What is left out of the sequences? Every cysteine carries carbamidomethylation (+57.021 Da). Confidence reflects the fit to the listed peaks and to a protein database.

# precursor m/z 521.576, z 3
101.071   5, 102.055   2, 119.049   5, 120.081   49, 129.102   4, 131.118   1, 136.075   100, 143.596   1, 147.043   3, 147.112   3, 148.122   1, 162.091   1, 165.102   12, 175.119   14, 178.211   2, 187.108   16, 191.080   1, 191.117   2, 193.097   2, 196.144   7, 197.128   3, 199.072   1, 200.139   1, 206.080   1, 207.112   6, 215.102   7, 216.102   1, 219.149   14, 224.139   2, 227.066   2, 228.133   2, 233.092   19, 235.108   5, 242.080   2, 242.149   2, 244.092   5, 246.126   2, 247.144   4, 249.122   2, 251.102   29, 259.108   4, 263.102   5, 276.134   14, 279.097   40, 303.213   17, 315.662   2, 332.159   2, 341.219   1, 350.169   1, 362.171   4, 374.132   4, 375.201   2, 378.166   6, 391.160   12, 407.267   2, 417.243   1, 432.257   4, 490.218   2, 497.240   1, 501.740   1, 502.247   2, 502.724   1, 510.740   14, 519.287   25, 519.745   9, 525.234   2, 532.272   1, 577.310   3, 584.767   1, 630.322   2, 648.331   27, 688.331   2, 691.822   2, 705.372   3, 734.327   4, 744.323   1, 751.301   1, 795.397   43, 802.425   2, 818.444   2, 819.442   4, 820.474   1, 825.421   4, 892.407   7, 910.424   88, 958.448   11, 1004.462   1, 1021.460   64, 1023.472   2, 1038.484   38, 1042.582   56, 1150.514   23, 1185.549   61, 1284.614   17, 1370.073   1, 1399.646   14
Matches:
1. YDVFQDFESEKR | 0.99
Formula: C70H99N17O24
Calculated mass: 1561.7049 Da
Explained intensity: 77%
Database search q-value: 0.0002
Observed mass: 1561.706 Da
Order not shown by the fragments: none
Fragment annotation: 175.119 = y1+; 303.213 = y2+; 432.257 = y3+; 519.287 = y4+; 648.331 = y5+; 795.397 = y6+; 910.424 = y7+; 1038.484 = y8+; 519.745 = y8++; 1185.549 = y9+; 1284.614 = y10+; 1399.646 = y11+; 279.097 = b2+; 378.166 = b3+; 525.234 = b4+; 143.596 = y2-NH3++; 630.322 = y5-H2O+; 315.662 = y5-H2O++; 892.407 = y7-H2O+; 1021.460 = y8-NH3+; 510.740 = y8-H2O++; 584.767 = y9-NH3++; 251.102 = a2+; 350.169 = a3+; 497.240 = a4+; 187.108 = internal-DV-CO; 215.102 = internal-DV; 219.149 = internal-VF-CO; 235.108 = internal-DF-CO; 244.092 = internal-QD; 247.144 = internal-VF; 263.102 = internal-DF; 276.134 = internal-FQ; 362.171 = internal-DVF; 375.201 = internal-VFQ; 391.160 = internal-FQD; 101.071 = immonium Q; 102.055 = immonium E; 120.081 = immonium F; 136.075 = immonium Y

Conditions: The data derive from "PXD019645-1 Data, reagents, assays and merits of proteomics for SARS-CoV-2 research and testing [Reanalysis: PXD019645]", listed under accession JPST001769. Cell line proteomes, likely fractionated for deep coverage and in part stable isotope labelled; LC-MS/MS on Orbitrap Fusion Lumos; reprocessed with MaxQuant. Proteins were subjected to digestion with trypsin. Mass spectrometer: Orbitrap Fusion Lumos.